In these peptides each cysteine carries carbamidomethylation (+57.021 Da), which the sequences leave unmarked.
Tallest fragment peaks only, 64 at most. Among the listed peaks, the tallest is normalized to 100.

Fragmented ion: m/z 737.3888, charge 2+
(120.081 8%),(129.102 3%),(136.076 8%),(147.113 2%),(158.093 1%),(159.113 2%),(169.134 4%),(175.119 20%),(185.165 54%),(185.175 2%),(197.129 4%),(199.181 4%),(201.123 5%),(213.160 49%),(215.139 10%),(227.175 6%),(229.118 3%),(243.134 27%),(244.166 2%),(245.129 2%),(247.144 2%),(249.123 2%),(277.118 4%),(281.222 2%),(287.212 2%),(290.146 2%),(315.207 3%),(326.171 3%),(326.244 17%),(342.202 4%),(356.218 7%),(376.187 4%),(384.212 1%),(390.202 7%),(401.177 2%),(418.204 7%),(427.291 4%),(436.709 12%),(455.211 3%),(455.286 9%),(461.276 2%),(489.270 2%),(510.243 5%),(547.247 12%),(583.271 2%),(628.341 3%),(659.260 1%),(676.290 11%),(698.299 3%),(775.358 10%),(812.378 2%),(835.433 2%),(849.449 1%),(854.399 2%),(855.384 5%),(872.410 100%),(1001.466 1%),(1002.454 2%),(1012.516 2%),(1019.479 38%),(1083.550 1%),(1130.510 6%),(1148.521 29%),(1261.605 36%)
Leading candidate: VILEFPVEEQDR
How sure: firm
Elemental formula: C66H104N16O22 | Monoisotopic mass: 1472.7511 Da | Mass error: +8.1 ppm | Intensity explained: 91% | Bonds covered: 10 of 11 | Source protein: Platelet endothelial cell adhesion molecule (PECAM1, P16284) | Taxon: Homo sapiens | Stretches of unproven order: V1-I2
Ions assigned:
(120.081 8%) <immonium F>,(129.102 3%) <none>,(136.076 8%) <none>,(147.113 2%) <none>,(158.093 1%) <y1-NH3>,(159.113 2%) <none>,(169.134 4%) <int. PV-CO>,(175.119 20%) <y1>,(185.165 54%) <a2>,(185.175 2%) <none>,(197.129 4%) <int. PV>,(199.181 4%) <int. IL-CO>,(201.123 5%) <int. VE-CO>,(213.160 49%) <b2>,(215.139 10%) <int. LE-CO>,(227.175 6%) <int. IL>,(229.118 3%) <int. VE>,(243.134 27%) <int. LE>,(244.166 2%) <none>,(245.129 2%) <int. FP>,(247.144 2%) <none>,(249.123 2%) <int. EF-CO>,(277.118 4%) <int. EF>,(281.222 2%) <none>,(287.212 2%) <none>,(290.146 2%) <y2>,(315.207 3%) <none>,(326.171 3%) <int. PVE>,(326.244 17%) <b3>,(342.202 4%) <none>,(356.218 7%) <int. ILE>,(376.187 4%) <none>,(384.212 1%) <none>,(390.202 7%) <int. LEF>,(401.177 2%) <y3-NH3>,(418.204 7%) <y3>,(427.291 4%) <a4>,(436.709 12%) <y7++>,(455.211 3%) <int. PVEE>,(455.286 9%) <b4>,(461.276 2%) <none>,(489.270 2%) <none>,(510.243 5%) <y8++>,(547.247 12%) <y4>,(583.271 2%) <int. PVEEQ>,(628.341 3%) <none>,(659.260 1%) <y5-NH3>,(676.290 11%) <y5>,(698.299 3%) <int. PVEEQD>,(775.358 10%) <y6>,(812.378 2%) <none>,(835.433 2%) <none>,(849.449 1%) <none>,(854.399 2%) <y7-H2O>,(855.384 5%) <y7-NH3>,(872.410 100%) <y7>,(1001.466 1%) <y8-H2O>,(1002.454 2%) <y8-NH3>,(1012.516 2%) <none>,(1019.479 38%) <y8>,(1083.550 1%) <none>,(1130.510 6%) <y9-H2O>,(1148.521 29%) <y9>,(1261.605 36%) <y10>

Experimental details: The sample was obtained from Homo sapiens. The fragmentation method was HCD.